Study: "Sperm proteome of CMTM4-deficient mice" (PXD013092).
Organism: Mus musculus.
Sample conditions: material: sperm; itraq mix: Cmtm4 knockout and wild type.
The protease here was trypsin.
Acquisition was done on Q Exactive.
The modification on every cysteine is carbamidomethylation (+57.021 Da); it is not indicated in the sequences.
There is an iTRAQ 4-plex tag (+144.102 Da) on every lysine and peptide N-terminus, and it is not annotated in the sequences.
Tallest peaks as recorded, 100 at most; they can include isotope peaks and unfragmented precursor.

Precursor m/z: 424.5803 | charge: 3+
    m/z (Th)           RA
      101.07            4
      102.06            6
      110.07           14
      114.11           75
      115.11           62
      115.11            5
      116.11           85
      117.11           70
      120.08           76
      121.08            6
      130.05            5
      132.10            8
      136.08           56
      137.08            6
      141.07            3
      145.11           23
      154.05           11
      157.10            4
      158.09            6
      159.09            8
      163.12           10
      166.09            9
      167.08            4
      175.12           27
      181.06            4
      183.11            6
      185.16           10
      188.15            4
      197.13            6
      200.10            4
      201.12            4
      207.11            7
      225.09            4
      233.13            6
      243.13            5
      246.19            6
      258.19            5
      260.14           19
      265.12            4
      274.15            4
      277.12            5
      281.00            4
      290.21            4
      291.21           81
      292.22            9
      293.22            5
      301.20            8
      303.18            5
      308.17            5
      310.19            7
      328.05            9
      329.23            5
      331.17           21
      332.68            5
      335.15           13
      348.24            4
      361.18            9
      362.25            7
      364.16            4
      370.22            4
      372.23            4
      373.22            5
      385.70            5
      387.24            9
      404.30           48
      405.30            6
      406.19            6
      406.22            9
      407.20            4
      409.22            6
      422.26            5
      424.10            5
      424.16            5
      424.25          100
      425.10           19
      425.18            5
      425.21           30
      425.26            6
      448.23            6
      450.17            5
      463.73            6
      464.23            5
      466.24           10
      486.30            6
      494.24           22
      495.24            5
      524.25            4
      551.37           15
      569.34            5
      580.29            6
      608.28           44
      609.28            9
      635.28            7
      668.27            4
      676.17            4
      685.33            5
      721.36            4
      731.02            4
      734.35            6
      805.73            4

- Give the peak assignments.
  y1: 291.21
y2: 404.30
y3: 551.37
b1: 260.14
b2: 331.17
b3: 494.24
b4: 608.28
b5: 721.36
a2: 303.18
a3: 466.24
a4: 580.29
F immonium: 120.08
Y immonium: 136.08
cleaved tag: 145.11
reporter ion: 114.11
reporter ion: 115.11
reporter ion: 115.11
reporter ion: 116.11
reporter ion: 117.11
F immonium M+1: 121.08
Y immonium M+1: 137.08
y1 M+1: 292.22
y2 M+1: 405.30
b3 M+1: 495.24
b4 M+1: 609.28

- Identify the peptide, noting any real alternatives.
  DAYNIFLK
Reliability: secure
Runners-up: none

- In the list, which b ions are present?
  b1, b2, b3, b4 and b5.

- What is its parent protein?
  Leucine-rich PPR motif-containing protein, mitochondrial (Lrpprc, Q6PB66), residues 1049 to 1056.